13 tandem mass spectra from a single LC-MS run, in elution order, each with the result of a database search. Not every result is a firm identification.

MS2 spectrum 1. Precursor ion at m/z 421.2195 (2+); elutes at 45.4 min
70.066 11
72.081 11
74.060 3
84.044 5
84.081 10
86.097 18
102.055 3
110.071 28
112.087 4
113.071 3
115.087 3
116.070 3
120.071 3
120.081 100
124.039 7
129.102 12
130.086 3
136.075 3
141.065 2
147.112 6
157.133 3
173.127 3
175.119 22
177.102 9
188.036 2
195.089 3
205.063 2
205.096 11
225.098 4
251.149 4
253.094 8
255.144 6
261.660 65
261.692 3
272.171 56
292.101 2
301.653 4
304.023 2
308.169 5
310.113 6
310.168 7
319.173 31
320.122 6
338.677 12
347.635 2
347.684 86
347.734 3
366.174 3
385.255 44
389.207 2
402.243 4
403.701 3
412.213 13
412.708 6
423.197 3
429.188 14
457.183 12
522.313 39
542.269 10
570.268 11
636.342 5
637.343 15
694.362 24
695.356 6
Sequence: FGDHLPR (prob. 99%)
Intensity explained: 84%
Annotation:
- 175.119: y1
- 272.171: y2
- 385.255: y3
- 522.313: y4
- 261.660: y4 2+
- 637.343: y5
- 319.173: y5 2+
- 694.362: y6
- 347.684: y6 2+
- 205.096: b2
- 320.122: b3
- 457.183: b4
- 570.268: b5
- 255.144: y2-NH3
- 310.168: y5-H2O 2+
- 338.677: y6-H2O 2+
- 177.102: a2
- 429.188: a4
- 542.269: a5
- 412.213: precursor-H2O 2+
- 412.708: precursor-NH3 2+
- 225.098: internal-DH-CO
- 251.149: internal-HL
- 253.094: internal-DH
- 310.113: internal-GDH
- 366.174: internal-DHL
- 423.197: internal-GDHL
- 70.066: Imm-P
- 86.097: Imm-L/I
- 110.071: Imm-H
- 112.087: Imm-R-NH3
- 120.081: Imm-F

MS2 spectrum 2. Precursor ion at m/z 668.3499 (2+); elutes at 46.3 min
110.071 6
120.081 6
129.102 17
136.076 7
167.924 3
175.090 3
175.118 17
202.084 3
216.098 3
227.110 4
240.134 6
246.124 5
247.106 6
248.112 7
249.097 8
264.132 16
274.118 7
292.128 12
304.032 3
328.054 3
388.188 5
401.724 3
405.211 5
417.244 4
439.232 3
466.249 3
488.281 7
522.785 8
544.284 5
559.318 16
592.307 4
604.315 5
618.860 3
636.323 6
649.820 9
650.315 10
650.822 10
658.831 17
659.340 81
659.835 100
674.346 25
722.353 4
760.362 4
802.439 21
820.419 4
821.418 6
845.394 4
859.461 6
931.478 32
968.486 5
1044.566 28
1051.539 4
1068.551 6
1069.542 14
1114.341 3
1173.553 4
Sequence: QYIEKDAALER (prob. 70%); else QYLEKDAALER (prob. 30%)
I/L variants: identical fragment masses.
Annotation under the best match:
- 175.118: y1
- 417.244: y3
- 488.281: y4
- 559.318: y5
- 674.346: y6
- 802.439: y7
- 401.724: y7 2+
- 931.478: y8
- 466.249: y8 2+
- 1044.566: y9
- 522.785: y9 2+
- 604.315: y10 2+
- 292.128: b2
- 405.211: b3
- 274.118: b2-H2O
- 388.188: b3-NH3
- 264.132: a2
- 659.340: precursor-H2O 2+
- 659.835: precursor-NH3 2+
- 136.076: Imm-Y

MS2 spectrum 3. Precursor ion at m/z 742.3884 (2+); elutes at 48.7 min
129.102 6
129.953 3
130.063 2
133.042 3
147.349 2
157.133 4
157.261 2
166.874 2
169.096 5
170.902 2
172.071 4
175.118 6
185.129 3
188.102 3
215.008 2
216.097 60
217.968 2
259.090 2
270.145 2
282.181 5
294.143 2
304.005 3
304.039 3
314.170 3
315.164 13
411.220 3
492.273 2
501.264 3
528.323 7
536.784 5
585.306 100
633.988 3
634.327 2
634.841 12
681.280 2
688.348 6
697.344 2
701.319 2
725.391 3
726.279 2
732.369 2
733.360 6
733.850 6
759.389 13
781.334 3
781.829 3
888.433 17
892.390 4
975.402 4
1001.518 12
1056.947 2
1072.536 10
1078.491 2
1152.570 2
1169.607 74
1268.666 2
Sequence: TNVPALEAC(+57.02)PQKR (prob. 99%)
Intensity explained: 78%
Annotation:
- 175.118: y1
- 528.323: y4
- 688.348: y5
- 759.389: y6
- 888.433: y7
- 1001.518: y8
- 501.264: y8 2+
- 536.784: y9 2+
- 1169.607: y10
- 585.306: y10 2+
- 1268.666: y11
- 634.841: y11 2+
- 216.097: b2
- 315.164: b3
- 1152.570: y10-NH3
- 188.102: a2
- 157.133: internal-AL-CO
- 169.096: internal-PA
- 185.129: internal-AL
- 282.181: internal-PAL
- 314.170: internal-ALE
- 411.220: internal-PALE
- 133.042: Imm-C(cam)

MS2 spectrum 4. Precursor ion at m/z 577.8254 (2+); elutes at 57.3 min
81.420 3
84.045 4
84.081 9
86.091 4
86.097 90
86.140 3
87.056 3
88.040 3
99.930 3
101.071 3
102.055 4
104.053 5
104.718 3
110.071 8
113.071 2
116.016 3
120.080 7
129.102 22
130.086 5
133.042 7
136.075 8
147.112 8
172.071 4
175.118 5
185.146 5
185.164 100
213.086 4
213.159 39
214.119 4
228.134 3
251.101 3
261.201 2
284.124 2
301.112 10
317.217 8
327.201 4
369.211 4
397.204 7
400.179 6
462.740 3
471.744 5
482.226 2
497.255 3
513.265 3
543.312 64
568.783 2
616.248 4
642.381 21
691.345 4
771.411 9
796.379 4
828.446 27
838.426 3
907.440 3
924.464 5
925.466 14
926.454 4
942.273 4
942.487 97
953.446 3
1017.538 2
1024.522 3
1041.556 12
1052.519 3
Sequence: IVNGEVPEGIK (prob. 70%); else IVNGEVPEGLK (prob. 30%)
I/L variants: identical fragment masses.
Annotation under the best match:
- 147.112: y1
- 317.217: y3
- 543.312: y5
- 642.381: y6
- 828.446: y8
- 942.487: y9
- 471.744: y9 2+
- 1041.556: y10
- 213.159: b2
- 327.201: b3
- 513.265: b5
- 838.426: b8
- 129.102: y1-H2O
- 130.086: y1-NH3
- 924.464: y9-H2O
- 925.466: y9-NH3
- 462.740: y9-H2O 2+
- 1024.522: y10-NH3
- 185.164: a2
- 172.071: internal-NG
- 214.119: internal-VN
- 284.124: internal-PEG
- 301.112: internal-NGE
- 397.204: internal-PEGI
- 400.179: internal-VNGE
- 84.045: Imm-E-H2O
- 84.081: Imm-K-NH3
- 86.097: Imm-L/I
- 87.056: Imm-N
- 102.055: Imm-E

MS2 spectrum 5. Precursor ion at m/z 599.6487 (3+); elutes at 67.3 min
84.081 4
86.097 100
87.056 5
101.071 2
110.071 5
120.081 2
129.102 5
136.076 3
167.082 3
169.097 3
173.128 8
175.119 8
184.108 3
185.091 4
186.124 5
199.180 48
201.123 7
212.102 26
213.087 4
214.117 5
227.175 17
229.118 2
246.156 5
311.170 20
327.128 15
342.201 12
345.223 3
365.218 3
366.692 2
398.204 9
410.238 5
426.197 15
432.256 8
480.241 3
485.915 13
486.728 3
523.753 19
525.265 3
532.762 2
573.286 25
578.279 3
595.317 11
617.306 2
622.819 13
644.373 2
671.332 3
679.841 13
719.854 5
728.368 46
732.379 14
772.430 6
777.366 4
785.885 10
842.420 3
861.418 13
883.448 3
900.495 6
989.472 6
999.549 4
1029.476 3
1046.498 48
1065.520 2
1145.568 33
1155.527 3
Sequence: ILDPNVVGQEHYSVAR (prob. 99%)
Intensity explained: 89%
Annotation:
- 175.119: y1
- 246.156: y2
- 345.223: y3
- 432.256: y4
- 595.317: y5
- 732.379: y6
- 366.692: y6 2+
- 861.418: y7
- 989.472: y8
- 1046.498: y9
- 523.753: y9 2+
- 1145.568: y10
- 573.286: y10 2+
- 622.819: y11 2+
- 679.841: y12 2+
- 728.368: y13 2+
- 485.915: y13 3+
- 785.885: y14 2+
- 842.420: y15 2+
- 227.175: b2
- 342.201: b3
- 486.728: y8-NH3 2+
- 1029.476: y9-NH3
- 671.332: y12-NH3 2+
- 719.854: y13-NH3 2+
- 777.366: y14-NH3 2+
- 199.180: a2
- 184.108: internal-PN-CO
- 185.091: internal-DP-CO
- 186.124: internal-NV-CO
- 201.123: internal-LD-CO
- 212.102: internal-PN
- 213.087: internal-DP
- 214.117: internal-NV
- 229.118: internal-LD
- 311.170: internal-PNV
- 327.128: internal-DPN
- 410.238: internal-PNVV
- 426.197: internal-DPNV
- 86.097: Imm-L/I
- 87.056: Imm-N
- 101.071: Imm-Q
- 110.071: Imm-H
- 136.076: Imm-Y

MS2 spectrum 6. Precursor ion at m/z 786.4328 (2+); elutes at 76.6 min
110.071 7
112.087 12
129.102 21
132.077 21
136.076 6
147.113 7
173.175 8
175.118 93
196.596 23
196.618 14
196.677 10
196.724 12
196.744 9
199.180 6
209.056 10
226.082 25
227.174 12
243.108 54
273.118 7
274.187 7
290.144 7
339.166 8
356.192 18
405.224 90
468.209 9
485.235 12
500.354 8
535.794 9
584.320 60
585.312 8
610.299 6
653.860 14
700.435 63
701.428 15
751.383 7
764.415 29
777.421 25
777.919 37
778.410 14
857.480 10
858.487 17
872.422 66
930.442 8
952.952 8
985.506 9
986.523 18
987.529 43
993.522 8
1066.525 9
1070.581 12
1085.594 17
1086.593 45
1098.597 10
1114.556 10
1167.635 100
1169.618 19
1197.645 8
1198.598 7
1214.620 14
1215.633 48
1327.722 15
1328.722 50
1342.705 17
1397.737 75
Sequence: FTRPPTGDILAIDR (prob. 99%)
Intensity explained: 51%
Annotation:
- 175.118: y1
- 290.144: y2
- 700.435: y6
- 1070.581: y10
- 535.794: y10 2+
- 1167.635: y11
- 584.320: y11 2+
- 405.224: b3
- 872.422: b8
- 985.506: b9
- 1098.597: b10
- 1169.618: b11
- 585.312: b11 2+
- 1397.737: b13
- 273.118: y2-NH3
- 653.860: y12-NH3 2+
- 777.421: precursor-H2O 2+
- 777.919: precursor-NH3 2+
- 199.180: internal-IL-CO
- 227.174: internal-IL
- 468.209: internal-PPTGD
- 112.087: Imm-R-NH3

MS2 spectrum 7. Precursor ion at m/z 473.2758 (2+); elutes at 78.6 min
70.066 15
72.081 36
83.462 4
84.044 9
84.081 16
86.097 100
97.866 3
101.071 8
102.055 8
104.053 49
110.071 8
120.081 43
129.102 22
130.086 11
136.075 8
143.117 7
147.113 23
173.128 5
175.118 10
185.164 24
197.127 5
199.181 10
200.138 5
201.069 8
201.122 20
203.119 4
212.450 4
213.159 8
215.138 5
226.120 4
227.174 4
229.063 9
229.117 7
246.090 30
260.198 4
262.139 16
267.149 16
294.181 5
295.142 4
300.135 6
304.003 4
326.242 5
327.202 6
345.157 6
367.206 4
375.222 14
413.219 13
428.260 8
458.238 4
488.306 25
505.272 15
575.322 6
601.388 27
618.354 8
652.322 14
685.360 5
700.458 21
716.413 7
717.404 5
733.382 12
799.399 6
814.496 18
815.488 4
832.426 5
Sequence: MNVILLDK (prob. 99%)
Intensity explained: 62%
Annotation:
- 147.113: y1
- 262.139: y2
- 375.222: y3
- 488.306: y4
- 601.388: y5
- 700.458: y6
- 814.496: y7
- 246.090: b2
- 345.157: b3
- 458.238: b4
- 129.102: y1-H2O
- 130.086: y1-NH3
- 229.063: b2-NH3
- 185.164: internal-VI-CO
- 199.181: internal-IL-CO
- 201.122: internal-LD-CO
- 213.159: internal-VI
- 227.174: internal-IL
- 229.117: internal-LD
- 326.242: internal-VIL
- 327.202: internal-NVI
- 72.081: Imm-V
- 84.081: Imm-K-NH3
- 86.097: Imm-L/I
- 104.053: Imm-M

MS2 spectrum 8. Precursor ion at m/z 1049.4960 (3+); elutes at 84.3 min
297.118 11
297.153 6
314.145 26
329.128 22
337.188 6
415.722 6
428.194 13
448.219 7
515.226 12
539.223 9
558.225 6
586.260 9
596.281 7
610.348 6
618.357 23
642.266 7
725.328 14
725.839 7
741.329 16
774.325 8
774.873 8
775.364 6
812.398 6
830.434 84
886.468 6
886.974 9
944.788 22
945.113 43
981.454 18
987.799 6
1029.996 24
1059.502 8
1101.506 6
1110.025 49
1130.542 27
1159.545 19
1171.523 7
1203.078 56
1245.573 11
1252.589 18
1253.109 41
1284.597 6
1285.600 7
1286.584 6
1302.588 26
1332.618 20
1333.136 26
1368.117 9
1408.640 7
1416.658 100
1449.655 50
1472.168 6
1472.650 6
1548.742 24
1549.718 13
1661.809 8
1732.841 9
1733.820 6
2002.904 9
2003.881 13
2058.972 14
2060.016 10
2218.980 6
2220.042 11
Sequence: GEQPAC(+57.02)VSVC(+57.02)PTQALVFGDANDPDSEVRK (prob. 90%)
Intensity explained: 64%
Annotation:
- 618.357: y5
- 830.434: y7
- 415.722: y7 2+
- 1059.502: y9
- 1130.542: y10
- 1245.573: y11
- 1302.588: y12
- 1449.655: y13
- 725.328: y13 2+
- 1548.742: y14
- 774.873: y14 2+
- 1661.809: y15
- 1732.841: y16
- 2058.972: y19
- 1029.996: y19 2+
- 1110.025: y20 2+
- 1159.545: y21 2+
- 1203.078: y22 2+
- 1252.589: y23 2+
- 1332.618: y24 2+
- 1368.117: y25 2+
- 1416.658: y26 2+
- 1284.597: y12-H2O
- 1101.506: y20-NH3 2+
- 1472.168: y27-NH3 2+
- 297.118: b3-H2O
- 297.153: internal-QPA
- 329.128: internal-PAC(+57.02)
- 428.194: internal-PAC(+57.02)V
- 515.226: internal-PAC(+57.02)VS
- 1285.600: y12-H2O 13C

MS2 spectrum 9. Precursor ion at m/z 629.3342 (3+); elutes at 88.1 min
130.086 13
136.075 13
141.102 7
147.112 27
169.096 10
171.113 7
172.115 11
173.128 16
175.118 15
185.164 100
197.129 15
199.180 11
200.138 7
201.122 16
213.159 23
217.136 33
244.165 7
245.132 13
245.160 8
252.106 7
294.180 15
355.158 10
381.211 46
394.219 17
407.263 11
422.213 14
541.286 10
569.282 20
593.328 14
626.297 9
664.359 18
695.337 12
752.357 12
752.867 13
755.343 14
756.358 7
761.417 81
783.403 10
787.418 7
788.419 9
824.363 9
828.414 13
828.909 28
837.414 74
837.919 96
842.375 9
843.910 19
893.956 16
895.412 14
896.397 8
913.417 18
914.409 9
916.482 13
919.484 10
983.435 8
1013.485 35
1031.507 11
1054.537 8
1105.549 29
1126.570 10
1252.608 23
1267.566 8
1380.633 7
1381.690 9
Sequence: VIGINHFGESAPAGELFK (prob. 99%)
Intensity explained: 62%
Annotation:
- 147.112: y1
- 294.180: y2
- 407.263: y3
- 593.328: y5
- 664.359: y6
- 761.417: y7
- 381.211: y7 2+
- 919.484: y9
- 1105.549: y11
- 1252.608: y12
- 695.337: y13 2+
- 752.357: y14 2+
- 837.414: y16 2+
- 893.956: y17 2+
- 213.159: b2
- 1054.537: b10
- 130.086: y1-NH3
- 1031.507: y10-NH3
- 828.414: y16-H2O 2+
- 828.909: y16-NH3 2+
- 185.164: a2
- 141.102: internal-AP-CO
- 169.096: internal-AP
- 171.113: internal-IG
- 252.106: internal-NH
- 355.158: internal-PAGE
- 422.213: internal-GINH
- 837.919: y16 2+ 13C

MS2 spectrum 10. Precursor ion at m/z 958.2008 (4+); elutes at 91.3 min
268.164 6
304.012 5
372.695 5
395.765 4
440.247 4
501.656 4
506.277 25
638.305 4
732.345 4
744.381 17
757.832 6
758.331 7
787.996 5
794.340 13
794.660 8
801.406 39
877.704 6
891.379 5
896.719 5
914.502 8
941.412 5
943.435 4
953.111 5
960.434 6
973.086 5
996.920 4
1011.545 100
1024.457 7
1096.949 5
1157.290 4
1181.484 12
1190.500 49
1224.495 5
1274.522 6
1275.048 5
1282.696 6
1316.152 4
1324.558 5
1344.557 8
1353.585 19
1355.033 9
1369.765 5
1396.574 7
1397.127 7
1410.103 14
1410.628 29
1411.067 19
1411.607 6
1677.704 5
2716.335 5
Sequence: STAEGETGHAHGHLEYLEQC(+57.02)GDPATGLPIGPTGDNLK (prob. 90%)
Intensity explained: 64%
Annotation:
- 744.381: y7
- 372.695: y7 2+
- 801.406: y8
- 914.502: y9
- 1011.545: y10
- 506.277: y10 2+
- 1282.696: y13
- 941.412: b10
- 757.832: b15 2+
- 1677.704: b16
- 960.434: b18 2+
- 1024.457: b19 2+
- 1190.500: b22 2+
- 1274.522: b24 2+
- 1353.585: b26 2+
- 1410.103: b27 2+
- 1181.484: b22-H2O 2+
- 1344.557: b26-H2O 2+
- 268.164: internal-GLP
- 440.247: internal-PATGL
- 758.331: b15 2+ 13C

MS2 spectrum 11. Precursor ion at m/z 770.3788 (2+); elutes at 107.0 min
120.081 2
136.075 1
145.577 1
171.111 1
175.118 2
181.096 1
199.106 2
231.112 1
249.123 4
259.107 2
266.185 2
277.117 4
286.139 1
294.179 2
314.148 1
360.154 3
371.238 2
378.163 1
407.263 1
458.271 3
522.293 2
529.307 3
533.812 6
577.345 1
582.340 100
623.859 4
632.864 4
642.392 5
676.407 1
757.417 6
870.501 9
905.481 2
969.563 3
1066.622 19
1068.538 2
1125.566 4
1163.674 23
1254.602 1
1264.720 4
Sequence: ADVEGYNDVAALFR (prob. 90%)
Intensity explained: 8%
Annotation:
- 175.118: y1
- 577.345: y5
- 676.407: y6
- 905.481: y8
- 1068.538: y9
- 1125.566: y10
- 1254.602: y11
- 286.139: b3
- 120.081: Imm-F
- 136.075: Imm-Y

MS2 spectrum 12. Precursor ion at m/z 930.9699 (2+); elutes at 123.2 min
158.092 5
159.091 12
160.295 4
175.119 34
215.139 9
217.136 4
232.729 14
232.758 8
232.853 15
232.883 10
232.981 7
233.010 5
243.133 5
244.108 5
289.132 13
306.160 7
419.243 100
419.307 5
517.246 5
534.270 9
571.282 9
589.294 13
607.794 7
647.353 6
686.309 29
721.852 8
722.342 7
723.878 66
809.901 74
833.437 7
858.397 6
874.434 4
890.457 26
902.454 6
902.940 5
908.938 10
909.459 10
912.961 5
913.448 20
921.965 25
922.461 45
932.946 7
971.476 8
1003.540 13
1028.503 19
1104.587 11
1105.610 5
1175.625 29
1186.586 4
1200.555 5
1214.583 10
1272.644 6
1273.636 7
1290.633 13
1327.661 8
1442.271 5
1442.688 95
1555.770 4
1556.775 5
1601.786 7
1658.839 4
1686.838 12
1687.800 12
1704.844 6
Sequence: LEGDRDATLGWIDIMR (prob. 99%)
Intensity explained: 80%
Annotation:
- 175.119: y1
- 306.160: y2
- 419.243: y3
- 534.270: y4
- 647.353: y5
- 833.437: y6
- 890.457: y7
- 1003.540: y8
- 1104.587: y9
- 1175.625: y10
- 1290.633: y11
- 723.878: y12 2+
- 809.901: y14 2+
- 874.434: y15 2+
- 243.133: b2
- 571.282: b5
- 686.309: b6
- 858.397: b8
- 971.476: b9
- 1028.503: b10
- 1214.583: b11
- 607.794: b11 2+
- 1327.661: b12
- 1442.688: b13
- 721.852: b13 2+
- 1555.770: b14
- 1686.838: b15
- 158.092: y1-NH3
- 289.132: y2-NH3
- 517.246: y4-NH3
- 1272.644: y11-H2O
- 1273.636: y11-NH3
- 1601.786: y14-NH3
- 215.139: a2
- 1186.586: a11
- 921.965: precursor-H2O 2+
- 922.461: precursor-NH3 2+
- 244.108: internal-GW
- 159.091: Imm-W
- 1556.775: b14 13C

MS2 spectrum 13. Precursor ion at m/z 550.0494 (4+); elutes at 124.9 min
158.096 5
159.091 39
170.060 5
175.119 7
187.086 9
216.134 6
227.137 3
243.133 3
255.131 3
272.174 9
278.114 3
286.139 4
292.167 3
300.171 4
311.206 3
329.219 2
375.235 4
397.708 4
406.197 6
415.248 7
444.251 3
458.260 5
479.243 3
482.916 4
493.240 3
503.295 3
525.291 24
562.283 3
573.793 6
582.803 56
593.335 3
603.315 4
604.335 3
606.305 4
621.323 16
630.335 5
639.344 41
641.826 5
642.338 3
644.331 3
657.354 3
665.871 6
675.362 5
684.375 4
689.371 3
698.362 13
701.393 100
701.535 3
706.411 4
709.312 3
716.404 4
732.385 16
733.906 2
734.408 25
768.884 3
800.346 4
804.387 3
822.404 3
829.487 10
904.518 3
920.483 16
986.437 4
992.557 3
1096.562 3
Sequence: SKLEYIWLDGYKPTQSLR (prob. 99%)
Intensity explained: 77%
Annotation:
- 175.119: y1
- 375.235: y3
- 503.295: y4
- 604.335: y5
- 701.393: y6
- 829.487: y7
- 415.248: y7 2+
- 992.557: y8
- 525.291: y9 2+
- 582.803: y10 2+
- 639.344: y11 2+
- 732.385: y12 2+
- 216.134: b2
- 329.219: b3
- 458.260: b4
- 621.323: b5
- 734.408: b6
- 920.483: b7
- 603.315: b10 2+
- 573.793: y10-H2O 2+
- 630.335: y11-H2O 2+
- 311.206: b3-H2O
- 716.404: b6-H2O
- 706.411: a6
- 243.133: internal-LE
- 272.174: internal-IW-CO
- 286.139: internal-LDG
- 292.167: internal-YK
- 300.171: internal-IW
- 406.197: internal-LEY
- 159.091: Imm-W

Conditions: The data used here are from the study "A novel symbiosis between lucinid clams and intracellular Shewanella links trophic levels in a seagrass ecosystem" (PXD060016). Recorded for this sample: organism: Loripes orbiculatus with symbionts (Candidatus Thiodiazotropha taylori, Shewanella sp.); material: gill tissue; setting: intertidal seagrass sediment. Digestion protease: trypsin. Instrument = Q Exactive HF; fragmentation = HCD.